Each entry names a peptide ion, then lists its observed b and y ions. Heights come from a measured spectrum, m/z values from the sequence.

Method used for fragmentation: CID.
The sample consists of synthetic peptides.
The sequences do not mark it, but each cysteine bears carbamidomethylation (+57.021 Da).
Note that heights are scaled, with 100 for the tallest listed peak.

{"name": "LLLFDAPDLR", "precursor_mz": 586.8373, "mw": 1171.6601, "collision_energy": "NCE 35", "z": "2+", "mzs": [227.175, 340.259, 343.677, 473.753, 487.328, 500.283, 530.295, 571.320, 602.355, 673.392, 686.347, 833.415, 946.499, 998.556], "intensities": [6.3, 5.1, 6.3, 21.5, 5.1, 2.5, 6.3, 100.0, 39.2, 1.3, 6.3, 5.1, 11.4, 2.5], "ion": ["b(2)", "b(3)", "y(6)²⁺", "y(8)²⁺", "b(4)", "y(4)", "y(9)²⁺", "y(5)", "b(5)", "b(6)", "y(6)", "y(7)", "y(8)", "b(9)"]}

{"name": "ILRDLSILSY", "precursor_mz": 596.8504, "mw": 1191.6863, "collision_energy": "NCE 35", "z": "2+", "mzs": [182.081, 227.175, 269.113, 382.197, 383.277, 406.255, 462.797, 483.766, 495.281, 498.303, 506.314, 582.313, 611.388, 698.420, 811.504, 924.588, 966.525, 1011.620], "intensities": [12.0, 1.0, 58.0, 23.0, 5.0, 4.0, 11.0, 8.0, 4.0, 2.0, 46.0, 6.0, 11.0, 10.0, 62.0, 100.0, 3.0, 18.0], "ion": ["y(1)", "b(2)", "y(2)", "y(3)", "b(3)", "b(7)²⁺", "b(8)²⁺", "y(8)²⁺", "y(4)", "b(4)", "b(9)²⁺", "y(5)", "b(5)", "b(6)", "b(7)", "b(8)", "y(8)", "b(9)"]}

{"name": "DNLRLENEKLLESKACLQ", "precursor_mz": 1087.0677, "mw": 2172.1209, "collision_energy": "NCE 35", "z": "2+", "mzs": [420.191, 491.228, 499.262, 531.287, 556.788, 595.334, 612.346, 613.330, 619.323, 669.872, 706.355, 716.877, 734.394, 741.389, 777.910, 781.398, 835.398, 841.957, 855.432, 877.476, 915.991, 948.482, 957.491, 972.533, 984.474, 1014.033, 1029.554, 1061.566, 1112.569, 1189.661, 1225.654, 1318.703, 1338.738, 1432.746, 1467.780, 1554.812, 1561.789, 1674.873, 1682.907, 1753.944], "intensities": [2.0, 2.0, 11.0, 1.0, 2.0, 1.0, 3.0, 4.0, 5.0, 2.0, 13.0, 1.0, 1.0, 14.0, 4.0, 2.0, 10.0, 24.0, 11.0, 16.0, 9.0, 21.0, 30.0, 22.0, 26.0, 65.0, 100.0, 16.0, 20.0, 13.0, 22.0, 3.0, 26.0, 6.0, 34.0, 5.0, 1.0, 3.0, 7.0, 2.0], "ion": ["y(3)", "y(4)", "b(4)", "y(9)²⁺", "b(9)²⁺", "y(10)²⁺", "b(5)", "b(10)²⁺", "y(5)", "b(11)²⁺", "y(6)", "y(12)²⁺", "b(12)²⁺", "b(6)", "b(13)²⁺", "y(13)²⁺", "y(7)", "b(14)²⁺", "b(7)", "b(15)²⁺", "y(15)²⁺", "y(8)", "b(16)²⁺", "y(16)²⁺", "b(8)", "b(17)²⁺", "y(17)²⁺", "y(9)", "b(9)", "y(10)", "b(10)", "y(11)", "b(11)", "y(12)", "b(12)", "b(13)", "y(13)", "y(14)", "b(14)", "b(15)"]}

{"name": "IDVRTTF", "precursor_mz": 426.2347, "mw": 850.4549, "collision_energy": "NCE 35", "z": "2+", "mzs": [166.086, 229.118, 267.134, 312.179, 328.187, 343.695, 368.182, 369.693, 484.288, 524.283, 585.336, 623.351, 686.383, 738.378], "intensities": [29.0, 45.0, 4.0, 2.0, 6.0, 8.0, 3.0, 2.0, 6.0, 25.0, 5.0, 100.0, 49.0, 40.0], "ion": ["y(1)", "b(2)", "y(2)", "y(5)²⁺", "b(3)", "b(6)²⁺", "y(3)", "y(6)²⁺", "b(4)", "y(4)", "b(5)", "y(5)", "b(6)", "y(6)"]}

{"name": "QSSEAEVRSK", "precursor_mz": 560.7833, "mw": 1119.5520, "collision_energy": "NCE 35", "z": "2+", "mzs": [216.098, 234.145, 303.130, 345.201, 390.246, 409.722, 432.173, 444.215, 453.238, 487.731, 489.314, 496.754, 503.210, 618.357, 632.252, 689.394, 731.321, 818.437, 887.422, 905.469, 974.454, 992.501], "intensities": [20.6, 14.7, 5.9, 5.9, 35.3, 11.8, 44.1, 23.5, 41.2, 94.1, 100.0, 85.3, 44.1, 52.9, 23.5, 82.4, 5.9, 8.8, 20.6, 35.3, 29.4, 17.7], "ion": ["b(2)", "y(2)", "b(3)", "y(6)²⁺", "y(3)", "y(7)²⁺", "b(4)", "b(8)²⁺", "y(8)²⁺", "b(9)²⁺", "y(4)", "y(9)²⁺", "b(5)", "y(5)", "b(6)", "y(6)", "b(7)", "y(7)", "b(8)", "y(8)", "b(9)", "y(9)"]}

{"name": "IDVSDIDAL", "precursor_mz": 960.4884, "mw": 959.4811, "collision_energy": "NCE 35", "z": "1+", "mzs": [415.219, 431.250, 530.246, 546.277, 633.309, 643.330, 732.377, 758.357, 829.394, 847.404], "intensities": [4.0, 3.0, 17.0, 2.0, 5.0, 29.0, 11.0, 31.0, 100.0, 6.0], "ion": ["b(4)", "y(4)", "b(5)", "y(5)", "y(6)", "b(6)", "y(7)", "b(7)", "b(8)", "y(8)"]}

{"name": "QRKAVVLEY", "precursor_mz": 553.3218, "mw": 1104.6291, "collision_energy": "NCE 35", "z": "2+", "mzs": [182.081, 285.167, 292.187, 311.124, 341.722, 398.264, 413.262, 424.208, 462.785, 484.299, 523.276, 583.367, 682.436, 795.520, 821.477, 924.562], "intensities": [8.5, 5.1, 5.1, 11.9, 3.4, 15.3, 8.5, 18.6, 100.0, 5.1, 8.5, 30.5, 52.5, 62.7, 3.4, 10.2], "ion": ["y(1)", "b(2)", "b(5)²⁺", "y(2)", "b(6)²⁺", "b(7)²⁺", "b(3)", "y(3)", "b(8)²⁺", "b(4)", "y(4)", "b(5)", "b(6)", "b(7)", "y(7)", "b(8)"]}

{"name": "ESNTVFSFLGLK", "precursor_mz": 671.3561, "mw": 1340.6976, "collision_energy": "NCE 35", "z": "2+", "mzs": [317.218, 430.302, 432.173, 531.241, 563.319, 577.371, 664.403, 811.471, 910.540, 912.410, 1011.587, 1025.494, 1082.515, 1125.630, 1195.599], "intensities": [6.0, 3.0, 2.0, 11.0, 2.0, 6.0, 19.0, 100.0, 16.0, 1.0, 4.0, 2.0, 1.0, 2.0, 2.0], "ion": ["y(3)", "y(4)", "b(4)", "b(5)", "y(10)²⁺", "y(5)", "y(6)", "y(7)", "y(8)", "b(8)", "y(9)", "b(9)", "b(10)", "y(10)", "b(11)"]}